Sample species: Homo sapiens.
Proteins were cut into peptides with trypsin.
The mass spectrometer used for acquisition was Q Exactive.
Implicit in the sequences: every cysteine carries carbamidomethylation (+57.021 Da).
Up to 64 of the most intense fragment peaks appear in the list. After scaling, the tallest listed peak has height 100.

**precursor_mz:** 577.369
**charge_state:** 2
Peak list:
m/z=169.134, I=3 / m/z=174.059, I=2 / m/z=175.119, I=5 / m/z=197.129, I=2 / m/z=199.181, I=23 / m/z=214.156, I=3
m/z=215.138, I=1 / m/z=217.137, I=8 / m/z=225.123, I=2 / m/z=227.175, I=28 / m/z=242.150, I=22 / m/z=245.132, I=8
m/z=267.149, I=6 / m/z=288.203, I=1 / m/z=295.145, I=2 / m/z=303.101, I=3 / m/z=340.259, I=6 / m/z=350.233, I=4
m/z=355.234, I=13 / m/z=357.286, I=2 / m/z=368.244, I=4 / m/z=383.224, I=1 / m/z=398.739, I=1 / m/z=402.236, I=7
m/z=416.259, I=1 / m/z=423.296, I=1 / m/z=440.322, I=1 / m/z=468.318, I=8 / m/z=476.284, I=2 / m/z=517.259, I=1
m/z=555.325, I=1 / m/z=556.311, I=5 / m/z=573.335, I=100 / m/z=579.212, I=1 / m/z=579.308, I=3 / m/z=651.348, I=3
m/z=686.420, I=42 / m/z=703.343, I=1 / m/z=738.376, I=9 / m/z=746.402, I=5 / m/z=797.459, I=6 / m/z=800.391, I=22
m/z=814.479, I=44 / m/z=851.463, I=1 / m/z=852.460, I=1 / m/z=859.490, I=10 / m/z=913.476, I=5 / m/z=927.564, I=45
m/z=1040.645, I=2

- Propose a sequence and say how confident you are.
  LLLQIPSTIR (prob. 99%)

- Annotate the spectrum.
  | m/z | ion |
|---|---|
| 175.12 | y1 |
| 197.13 | TI-18 internal |
| 199.18 | a2 |
| 214.16 | LQ-28 internal |
| 215.14 | TI internal |
| 227.18 | b2 |
| 242.15 | LQ internal |
| 288.20 | y2 |
| 340.26 | b3 |
| 355.23 | LLQ internal |
| 398.74 | y7-18^2 |
| 440.32 | a4 |
| 468.32 | b4 |
| 476.28 | y4 |
| 555.33 | y5-18 |
| 556.31 | y5-17 |
| 573.34 | y5 |
| 686.42 | y6 |
| 797.46 | y7-17 |
| 814.48 | y7 |
| 927.56 | y8 |
| 1040.65 | y9 |

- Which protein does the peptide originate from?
  Exostosin-1 (EXT1, Q16394), residues 385 to 394.

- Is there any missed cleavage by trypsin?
  None.